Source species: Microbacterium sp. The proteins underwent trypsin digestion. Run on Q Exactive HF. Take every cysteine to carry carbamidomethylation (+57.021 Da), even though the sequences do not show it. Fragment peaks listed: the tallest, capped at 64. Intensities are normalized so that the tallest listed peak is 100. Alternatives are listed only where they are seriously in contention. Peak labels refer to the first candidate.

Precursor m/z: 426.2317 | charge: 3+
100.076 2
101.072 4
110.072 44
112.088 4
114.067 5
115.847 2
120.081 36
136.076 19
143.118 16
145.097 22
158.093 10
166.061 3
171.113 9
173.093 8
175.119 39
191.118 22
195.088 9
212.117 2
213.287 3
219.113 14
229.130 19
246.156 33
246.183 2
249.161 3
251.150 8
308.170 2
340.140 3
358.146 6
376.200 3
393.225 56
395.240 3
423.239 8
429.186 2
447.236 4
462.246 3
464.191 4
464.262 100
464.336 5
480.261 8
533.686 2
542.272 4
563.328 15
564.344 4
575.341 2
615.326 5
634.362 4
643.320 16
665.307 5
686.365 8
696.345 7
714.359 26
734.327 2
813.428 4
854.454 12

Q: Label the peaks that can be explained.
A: 110.072: imm(H), 112.088: imm(R-NH3), 120.081: imm(F), 136.076: imm(Y), 143.118: AV-CO internal, 145.097: a2, 158.093: y1-NH3, 171.113: AV internal, 173.093: b2, 175.119: y1, 191.118: AF-CO internal, 195.088: HG internal, 219.113: AF internal, 229.130: y2-NH3, 246.156: y2, 251.150: LH internal, 308.170: LHG internal, 376.200: y3-NH3, 393.225: y3, 395.240: a4, 423.239: b4, 429.186: HGYA internal, 447.236: y4-NH3, 462.246: b5-H2O, 464.262: y4, 480.261: b5, 563.328: y5, 615.326: a6, 634.362: y6, 643.320: b6, 686.365: a7, 696.345: b7-H2O, 714.359: b7, 813.428: b8, 854.454: y8

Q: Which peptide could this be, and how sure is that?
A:
  TALHGYAVAFAR - 99%

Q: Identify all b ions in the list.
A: b2, b4, b5, b6, b7 and b8.

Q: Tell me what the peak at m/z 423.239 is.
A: m/z 423.239 is identified as b4, representing the first 4 residues (TALH), charge 1+.

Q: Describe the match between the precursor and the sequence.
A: The error is +0.7 ppm relative to the theoretical m/z of 426.2314.

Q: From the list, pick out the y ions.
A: y1, y2, y3, y4, y5, y6 and y8.